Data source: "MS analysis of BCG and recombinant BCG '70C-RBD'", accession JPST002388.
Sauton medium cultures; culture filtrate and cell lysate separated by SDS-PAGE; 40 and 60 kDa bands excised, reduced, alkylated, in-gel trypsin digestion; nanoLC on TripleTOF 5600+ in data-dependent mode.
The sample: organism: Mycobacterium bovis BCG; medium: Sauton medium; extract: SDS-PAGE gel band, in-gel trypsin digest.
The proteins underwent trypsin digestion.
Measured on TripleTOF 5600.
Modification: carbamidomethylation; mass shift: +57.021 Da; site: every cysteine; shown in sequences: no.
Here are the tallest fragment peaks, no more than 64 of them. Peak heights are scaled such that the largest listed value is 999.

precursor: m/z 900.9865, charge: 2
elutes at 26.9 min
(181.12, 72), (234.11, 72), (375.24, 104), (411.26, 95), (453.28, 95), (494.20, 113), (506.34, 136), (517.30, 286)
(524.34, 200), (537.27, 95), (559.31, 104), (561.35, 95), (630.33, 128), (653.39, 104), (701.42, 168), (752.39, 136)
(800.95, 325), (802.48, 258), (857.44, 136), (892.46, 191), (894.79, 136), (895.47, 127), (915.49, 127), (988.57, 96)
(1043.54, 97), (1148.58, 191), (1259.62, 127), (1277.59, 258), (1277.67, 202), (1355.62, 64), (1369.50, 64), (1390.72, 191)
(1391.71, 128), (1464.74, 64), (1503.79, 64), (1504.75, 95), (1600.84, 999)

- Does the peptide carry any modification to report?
  No modification to report.

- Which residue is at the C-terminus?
  Arginine, symbol R.

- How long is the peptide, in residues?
  It has 16 residues.

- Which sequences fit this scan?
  {"SLPLLECWTALAALSR": 0.99}

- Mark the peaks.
  y_3 375.24
b_4 411.26
b_5-H2O 506.34
y_5 517.30
b_5 524.34
y_11-H2O++ 630.33
b_6 653.39
y_7 701.42
y_13++ 752.39
y_14++ 800.95
y_8 802.48
parent-NH3++ 892.46
y_9 988.57
y_10 1148.58
y_11-H2O 1259.62
y_11 1277.67
y_12 1390.72
y_12 iso1 1391.71
y_13 1503.79
y_14 1600.84

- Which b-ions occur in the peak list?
  b4, b5 and b6.

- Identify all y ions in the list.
  y3, y5, y7, y8, y9, y10, y11, y12, y13 and y14.

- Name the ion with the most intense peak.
  The peak at m/z 1600.84 belongs to y_14, i.e. the last 14 residues (PLLECWTALAALSR), charge 1+.

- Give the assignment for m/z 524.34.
  What appears at m/z 524.34 is b_5, namely the first 5 residues (SLPLL), charge 1+.